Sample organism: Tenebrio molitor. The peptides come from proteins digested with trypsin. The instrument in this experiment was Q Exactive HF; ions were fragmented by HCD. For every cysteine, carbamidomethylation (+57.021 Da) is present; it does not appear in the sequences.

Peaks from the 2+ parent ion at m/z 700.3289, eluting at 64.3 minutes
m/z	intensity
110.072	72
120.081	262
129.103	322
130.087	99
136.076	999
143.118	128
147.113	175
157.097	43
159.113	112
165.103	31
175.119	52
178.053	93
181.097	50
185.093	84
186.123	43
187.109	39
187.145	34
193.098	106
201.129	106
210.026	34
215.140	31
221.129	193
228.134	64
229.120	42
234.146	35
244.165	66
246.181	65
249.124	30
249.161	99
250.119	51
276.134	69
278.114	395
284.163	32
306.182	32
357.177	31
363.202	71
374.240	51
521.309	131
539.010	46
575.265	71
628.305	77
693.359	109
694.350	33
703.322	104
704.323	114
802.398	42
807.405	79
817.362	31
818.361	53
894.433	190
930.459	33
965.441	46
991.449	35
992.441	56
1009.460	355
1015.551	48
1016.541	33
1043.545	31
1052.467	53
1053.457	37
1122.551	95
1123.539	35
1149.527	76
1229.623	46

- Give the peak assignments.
  147.113 y(1) +K, 246.181 y(2) +V, 374.240 y(3) +Q, 521.309 y(4) +F, 693.359 y(6) +GD, 807.405 y(7) +N, 894.433 y(8) +S, 1009.460 y(9) +D, 1122.551 y(10) +I, 278.114 b(3) +GGY, 129.103 y(1)-H2O, 130.087 y(1)-NH3, 991.449 y(9)-H2O, 992.441 y(9)-NH3, 250.119 a(3), 228.134 int(QV), 229.120 int(ID), 276.134 int(FQ), 120.081 immonium F, 136.076 immonium Y

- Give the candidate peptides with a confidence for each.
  {"GGYIDSNGDFQVK": "almost certain, 99%"}

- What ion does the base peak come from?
  The signal at m/z 136.076 is annotated immonium Y: the immonium ion of tyrosine.

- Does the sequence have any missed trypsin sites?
  None present.

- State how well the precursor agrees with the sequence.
  With a calculated m/z of 700.3281, the error comes to +1.2 ppm.